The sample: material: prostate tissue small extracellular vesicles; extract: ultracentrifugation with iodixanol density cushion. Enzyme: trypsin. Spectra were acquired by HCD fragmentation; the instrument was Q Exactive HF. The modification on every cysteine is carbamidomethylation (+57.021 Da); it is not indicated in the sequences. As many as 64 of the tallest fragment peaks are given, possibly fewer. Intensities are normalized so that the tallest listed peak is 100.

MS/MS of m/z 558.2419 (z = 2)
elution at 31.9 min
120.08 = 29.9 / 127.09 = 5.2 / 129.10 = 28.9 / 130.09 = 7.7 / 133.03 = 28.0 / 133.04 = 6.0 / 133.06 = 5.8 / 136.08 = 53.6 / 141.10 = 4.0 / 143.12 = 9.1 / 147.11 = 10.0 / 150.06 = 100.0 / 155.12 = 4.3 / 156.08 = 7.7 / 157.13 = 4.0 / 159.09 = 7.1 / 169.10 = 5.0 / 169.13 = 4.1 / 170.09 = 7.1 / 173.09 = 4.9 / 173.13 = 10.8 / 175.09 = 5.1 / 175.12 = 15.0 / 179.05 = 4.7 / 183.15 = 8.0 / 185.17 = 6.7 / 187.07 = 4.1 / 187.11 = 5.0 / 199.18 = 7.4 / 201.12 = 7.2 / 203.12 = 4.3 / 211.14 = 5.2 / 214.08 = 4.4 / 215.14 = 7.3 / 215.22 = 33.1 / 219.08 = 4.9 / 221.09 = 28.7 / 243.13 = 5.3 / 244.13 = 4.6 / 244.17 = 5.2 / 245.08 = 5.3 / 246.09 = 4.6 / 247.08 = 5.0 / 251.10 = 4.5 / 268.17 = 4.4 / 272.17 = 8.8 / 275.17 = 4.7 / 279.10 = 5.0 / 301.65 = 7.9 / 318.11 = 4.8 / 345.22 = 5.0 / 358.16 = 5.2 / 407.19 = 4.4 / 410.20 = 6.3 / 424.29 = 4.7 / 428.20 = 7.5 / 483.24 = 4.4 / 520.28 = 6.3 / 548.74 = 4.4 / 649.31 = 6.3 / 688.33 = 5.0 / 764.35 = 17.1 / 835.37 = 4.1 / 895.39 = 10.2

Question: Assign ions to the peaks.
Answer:
- y1+, 150.06
- y2+, 221.09
- b2+, 279.10
- b3+, 407.19
- b4+, 520.28
- b5+, 649.31
- b6+, 764.35
- b7+, 895.39
- y7-H2O++, 410.20
- a2+, 251.10
- internal DMA, 318.11
- internal IED, 358.16
- Imm-Y, 136.08

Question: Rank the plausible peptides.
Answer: {"YDKIEDMAM": "99%"}

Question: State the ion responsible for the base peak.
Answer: For m/z 150.06, the assignment is y1+: the last residue (M), charge 1+.